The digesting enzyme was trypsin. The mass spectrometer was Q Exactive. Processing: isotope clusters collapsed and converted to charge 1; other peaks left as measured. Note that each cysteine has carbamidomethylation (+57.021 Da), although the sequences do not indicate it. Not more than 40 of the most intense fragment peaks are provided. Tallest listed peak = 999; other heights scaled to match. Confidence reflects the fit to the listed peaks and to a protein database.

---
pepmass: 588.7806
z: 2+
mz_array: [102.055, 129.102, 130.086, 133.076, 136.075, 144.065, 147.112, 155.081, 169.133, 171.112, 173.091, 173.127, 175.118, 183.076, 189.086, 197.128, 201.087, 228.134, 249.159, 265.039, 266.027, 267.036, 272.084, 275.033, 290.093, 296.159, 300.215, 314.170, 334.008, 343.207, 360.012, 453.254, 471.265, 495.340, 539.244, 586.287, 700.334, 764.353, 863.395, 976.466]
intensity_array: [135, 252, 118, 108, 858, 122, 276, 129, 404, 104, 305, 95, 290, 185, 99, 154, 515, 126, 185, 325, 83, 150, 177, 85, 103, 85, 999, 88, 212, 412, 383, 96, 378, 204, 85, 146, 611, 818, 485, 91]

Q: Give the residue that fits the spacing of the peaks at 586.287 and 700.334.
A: The peaks are 114.047 apart, matching asparagine (N) with residue mass 114.043.

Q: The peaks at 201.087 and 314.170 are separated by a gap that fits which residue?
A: A residue mass of 113.084, that of leucine or isoleucine (L/I), matches the observed gap of 113.083.

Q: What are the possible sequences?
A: EALYNDQPAR (fairly high)

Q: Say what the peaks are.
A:
ion	m/z
a1	102.055
imm. Y	136.075
a2	173.091
y1	175.118
b2-18	183.076
b2	201.087
b3-18	296.159
b3	314.170
y3	343.207
y4-18	453.254
y4	471.265
y5	586.287
y6	700.334
y7	863.395
y8	976.466

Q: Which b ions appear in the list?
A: b2 and b3.

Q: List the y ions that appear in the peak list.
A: y1, y3, y4, y5, y6, y7 and y8.

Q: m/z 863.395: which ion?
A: Peak m/z 863.395 -> y7: the last 7 residues (YNDQPAR), charge 1+.

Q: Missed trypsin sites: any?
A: None.